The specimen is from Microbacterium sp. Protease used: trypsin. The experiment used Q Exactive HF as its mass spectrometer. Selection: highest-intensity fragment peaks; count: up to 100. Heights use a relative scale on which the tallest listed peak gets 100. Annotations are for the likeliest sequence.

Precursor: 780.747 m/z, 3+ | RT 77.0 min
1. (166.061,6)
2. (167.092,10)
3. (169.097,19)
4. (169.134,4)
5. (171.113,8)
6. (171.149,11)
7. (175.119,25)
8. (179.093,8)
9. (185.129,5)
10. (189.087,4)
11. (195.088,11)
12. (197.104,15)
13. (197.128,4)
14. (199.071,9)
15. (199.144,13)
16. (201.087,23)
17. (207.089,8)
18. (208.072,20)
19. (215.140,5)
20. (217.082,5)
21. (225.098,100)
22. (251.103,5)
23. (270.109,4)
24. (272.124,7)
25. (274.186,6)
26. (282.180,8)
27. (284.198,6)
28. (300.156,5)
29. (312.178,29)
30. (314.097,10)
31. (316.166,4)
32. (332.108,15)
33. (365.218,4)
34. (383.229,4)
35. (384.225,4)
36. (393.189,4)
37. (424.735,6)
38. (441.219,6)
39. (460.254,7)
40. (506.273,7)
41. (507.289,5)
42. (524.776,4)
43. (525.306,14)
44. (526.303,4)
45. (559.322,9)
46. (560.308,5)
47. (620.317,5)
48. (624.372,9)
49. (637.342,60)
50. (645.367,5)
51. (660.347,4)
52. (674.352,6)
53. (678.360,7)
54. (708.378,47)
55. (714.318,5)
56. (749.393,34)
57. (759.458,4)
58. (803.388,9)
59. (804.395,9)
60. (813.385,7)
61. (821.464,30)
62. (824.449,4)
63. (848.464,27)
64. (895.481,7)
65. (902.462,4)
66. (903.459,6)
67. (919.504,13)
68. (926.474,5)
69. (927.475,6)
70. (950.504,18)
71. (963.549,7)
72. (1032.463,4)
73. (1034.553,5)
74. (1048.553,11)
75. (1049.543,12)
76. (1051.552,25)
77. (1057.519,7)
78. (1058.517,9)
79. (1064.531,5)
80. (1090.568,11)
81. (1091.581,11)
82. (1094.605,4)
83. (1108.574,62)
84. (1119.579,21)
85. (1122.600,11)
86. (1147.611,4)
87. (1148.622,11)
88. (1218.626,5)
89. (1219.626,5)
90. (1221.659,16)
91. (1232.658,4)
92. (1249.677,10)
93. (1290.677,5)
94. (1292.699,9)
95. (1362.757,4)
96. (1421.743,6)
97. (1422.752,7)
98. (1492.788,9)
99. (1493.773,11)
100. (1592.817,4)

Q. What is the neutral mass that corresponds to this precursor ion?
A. A neutral mass of 2339.219 Da follows from (m/z − 1.00728) × 3.

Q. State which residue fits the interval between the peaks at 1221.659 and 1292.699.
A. Subtraction gives 71.040, which matches the residue mass of alanine (A) (71.037).

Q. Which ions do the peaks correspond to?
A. 175.119 is y1 | 312.178 is y2 | 441.219 is y3 | 637.342 is y5 | 708.378 is y6 | 821.464 is y7 | 950.504 is y8 | 1051.552 is y9 | 1108.574 is y10 | 1221.659 is y11 | 1292.699 is y12 | 1421.743 is y13 | 1492.788 is y14 | 225.098 is b2 | 393.189 is b4 | 506.273 is b5 | 678.360 is b7 | 749.393 is b8 | 848.464 is b9 | 424.735 is b9^2+ | 919.504 is b10 | 460.254 is b10^2+ | 1048.553 is b11 | 524.776 is b11^2+ | 1119.579 is b12 | 1232.658 is b13 | 620.317 is y5-17 | 1090.568 is y10-18 | 207.089 is b2-18 | 660.347 is b7-18 | 197.104 is a2 | 1091.581 is a12 | 169.097 is int PA | 169.134 is int PV-28 | 171.113 is int AV | 185.129 is int AL | 197.128 is int PV | 201.087 is int AE | 215.140 is int LT | 272.124 is int AEA | 282.180 is int PAL | 300.156 is int VAE | 383.229 is int PALT | 525.306 is int PALTAA | 1422.752 is y13 M+1

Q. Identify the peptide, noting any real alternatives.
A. SHPALTAAVAEALGTEIAPVEHR (99%)
Likely interfering peptide: DTDYVVMNDEVMIVDEHTGR, 3+, precursor 780.02. Ions: 217.082 is b2 | 332.108 is b3 | 714.318 is y6 | 813.385 is y7 | 926.474 is y8